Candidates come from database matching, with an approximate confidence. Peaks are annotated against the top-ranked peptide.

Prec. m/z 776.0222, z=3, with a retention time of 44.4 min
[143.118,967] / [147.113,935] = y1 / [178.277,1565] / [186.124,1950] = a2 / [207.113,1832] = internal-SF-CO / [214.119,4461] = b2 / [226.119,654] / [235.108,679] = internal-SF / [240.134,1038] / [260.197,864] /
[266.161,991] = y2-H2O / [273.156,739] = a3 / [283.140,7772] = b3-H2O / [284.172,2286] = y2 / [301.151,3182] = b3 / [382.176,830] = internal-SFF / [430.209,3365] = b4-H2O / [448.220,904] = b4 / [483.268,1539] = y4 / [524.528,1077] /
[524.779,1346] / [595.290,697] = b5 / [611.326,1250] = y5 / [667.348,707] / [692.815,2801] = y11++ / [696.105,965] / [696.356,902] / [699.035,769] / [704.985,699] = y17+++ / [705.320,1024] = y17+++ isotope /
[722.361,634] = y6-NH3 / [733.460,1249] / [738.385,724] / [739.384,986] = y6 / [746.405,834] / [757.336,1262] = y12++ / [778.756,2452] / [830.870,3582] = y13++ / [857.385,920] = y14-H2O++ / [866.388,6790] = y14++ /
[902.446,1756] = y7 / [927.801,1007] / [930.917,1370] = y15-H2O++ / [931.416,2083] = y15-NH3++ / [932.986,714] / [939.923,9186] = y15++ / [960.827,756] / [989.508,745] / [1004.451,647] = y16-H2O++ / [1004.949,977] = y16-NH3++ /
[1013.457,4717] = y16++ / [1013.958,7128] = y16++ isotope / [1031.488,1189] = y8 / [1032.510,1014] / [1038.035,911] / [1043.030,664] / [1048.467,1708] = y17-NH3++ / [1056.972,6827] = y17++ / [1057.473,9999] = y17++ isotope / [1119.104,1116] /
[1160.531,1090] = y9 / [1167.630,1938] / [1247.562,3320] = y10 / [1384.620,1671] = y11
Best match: [Carbamyl]-GLSFFAFEHSEEYQQAQHK 0.80
Neutral mass: 2325.045 Da

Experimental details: Organisms in this study: Homo sapiens and Mus musculus. Recorded for this sample: genotype: JMJD5 wild type. Proteins were digested with trypsin. Spectra from Orbitrap Fusion Lumos, fragmentation method HCD.